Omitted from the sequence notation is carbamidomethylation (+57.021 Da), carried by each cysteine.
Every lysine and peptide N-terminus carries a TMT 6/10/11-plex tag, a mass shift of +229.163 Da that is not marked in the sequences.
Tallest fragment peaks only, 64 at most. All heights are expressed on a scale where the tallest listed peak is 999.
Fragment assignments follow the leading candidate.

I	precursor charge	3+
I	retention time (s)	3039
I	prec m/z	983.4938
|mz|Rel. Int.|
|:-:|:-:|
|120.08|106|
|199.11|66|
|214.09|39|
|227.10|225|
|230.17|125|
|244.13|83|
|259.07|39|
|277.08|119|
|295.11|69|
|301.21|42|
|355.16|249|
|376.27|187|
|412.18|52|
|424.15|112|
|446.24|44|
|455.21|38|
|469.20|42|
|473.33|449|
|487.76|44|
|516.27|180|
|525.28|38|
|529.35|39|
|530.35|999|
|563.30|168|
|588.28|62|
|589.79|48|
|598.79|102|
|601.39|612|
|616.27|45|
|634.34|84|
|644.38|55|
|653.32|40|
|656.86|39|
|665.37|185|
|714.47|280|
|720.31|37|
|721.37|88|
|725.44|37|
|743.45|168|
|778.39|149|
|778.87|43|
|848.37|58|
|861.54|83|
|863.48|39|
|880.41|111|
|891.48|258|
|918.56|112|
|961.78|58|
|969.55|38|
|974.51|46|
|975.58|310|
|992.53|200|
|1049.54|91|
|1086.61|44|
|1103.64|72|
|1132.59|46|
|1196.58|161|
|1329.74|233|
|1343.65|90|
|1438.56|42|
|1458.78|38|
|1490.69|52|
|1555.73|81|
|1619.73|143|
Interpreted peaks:
530.35 y3
601.39 y4
473.33 y2
975.58 y8
714.47 y5
891.48 b7
355.16 internal-PEQ
1329.74 y11
227.10 internal-EP
992.53 b8
376.27 y1
665.37 y11^2+
563.30 b3
1196.58 b10
778.39 b6
1619.73 b13
230.17 tag ion
277.08 internal-M[+15.9949]E
424.15 internal-FM[+15.9949]E
918.56 y7
120.08 immonium F
1049.54 b9
1343.65 b11
721.37 b5
634.34 b4
861.54 y6
1555.73 b13-CH4SO
1103.64 y9
295.11 internal-M[+15.9949]F
199.11 internal-EP-CO
1490.69 b12
412.18 internal-PEQG
1132.59 b10-CH4SO
974.51 b8-H2O
616.27 internal-PEQGGF
1086.61 y9-NH3
469.20 internal-PEQGG
301.21 b1
863.48 a7
259.07 internal-M[+15.9949]E-H2O
656.86 y11-NH3^2+
1458.78 y12
Best hit: AFDASGLTGM[+15.9949]FM[+15.9949]EPEQGGFLAGPK
Probability: 99%
Modifications: oxidation on M10 and oxidation on M12
Intensity explained: 83%
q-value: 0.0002
Neutral mass: 2947.460 Da
Order taken from the database: F2-D3, P14-E15

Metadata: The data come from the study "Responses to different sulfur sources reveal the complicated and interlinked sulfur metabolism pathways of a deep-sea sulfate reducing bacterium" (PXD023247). The biological source of the sample is Oceanidesulfovibrio marinus. Digestion protease: trypsin. Fragmentation: HCD; instrument: Q Exactive Plus.